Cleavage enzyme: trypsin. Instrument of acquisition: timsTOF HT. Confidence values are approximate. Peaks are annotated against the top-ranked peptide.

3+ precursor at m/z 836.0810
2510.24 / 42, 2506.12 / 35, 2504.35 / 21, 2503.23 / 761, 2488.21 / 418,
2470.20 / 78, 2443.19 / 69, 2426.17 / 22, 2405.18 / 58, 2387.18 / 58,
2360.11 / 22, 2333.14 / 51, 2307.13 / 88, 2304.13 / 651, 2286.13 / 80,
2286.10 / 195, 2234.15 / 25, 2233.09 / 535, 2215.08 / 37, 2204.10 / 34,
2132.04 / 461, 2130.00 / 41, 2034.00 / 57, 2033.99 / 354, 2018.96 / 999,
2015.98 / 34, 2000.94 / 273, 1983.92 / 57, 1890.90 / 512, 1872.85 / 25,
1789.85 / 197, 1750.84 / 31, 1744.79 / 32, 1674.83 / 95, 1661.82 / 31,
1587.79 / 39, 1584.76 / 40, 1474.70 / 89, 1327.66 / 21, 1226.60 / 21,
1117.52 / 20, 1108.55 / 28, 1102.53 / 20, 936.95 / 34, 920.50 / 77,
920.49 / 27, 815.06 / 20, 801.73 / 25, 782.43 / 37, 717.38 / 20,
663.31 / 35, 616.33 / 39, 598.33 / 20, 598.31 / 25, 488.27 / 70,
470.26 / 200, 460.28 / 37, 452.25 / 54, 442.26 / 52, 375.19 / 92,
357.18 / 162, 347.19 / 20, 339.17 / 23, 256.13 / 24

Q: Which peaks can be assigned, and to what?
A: 782.43 y6+ | 1226.60 y10+ | 1474.70 y12+ +FT | 1587.79 y13+ +I | 1674.83 y14+ +S | 1789.85 y15+ +D | 1890.90 y16+ +T | 2018.96 y17+ +Q | 2132.04 y18+ +I | 2233.09 y19+ +T | 2304.13 y20+ +A | 2405.18 y21+ +T | 375.19 b4+ | 488.27 b5+ +I | 616.33 b6+ +Q | 717.38 b7+ +T | 2360.11 b21+ | 936.95 y16-H2O++ | 2000.94 y17-H2O+ | 2215.08 y19-H2O+ | 2286.10 y20-H2O+ | 2387.18 y21-H2O+ | 256.13 b3-H2O+ | 357.18 b4-H2O+ | 470.26 b5-H2O+ | 598.31 b6-H2O+ | 347.19 a4+ | 460.28 a5+

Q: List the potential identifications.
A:
* TTATIQTDSIFTNNTDRDNHLK	near certain

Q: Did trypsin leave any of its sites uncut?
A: 1 left uncut: after R17.

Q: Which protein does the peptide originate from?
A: Polyisoprenoid-binding protein (D1631_04965, A0A3M7TDI2), residues 49 to 70 (not unique: other genes encoding it, 1).

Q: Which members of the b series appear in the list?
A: b4, b5, b6, b7 and b21.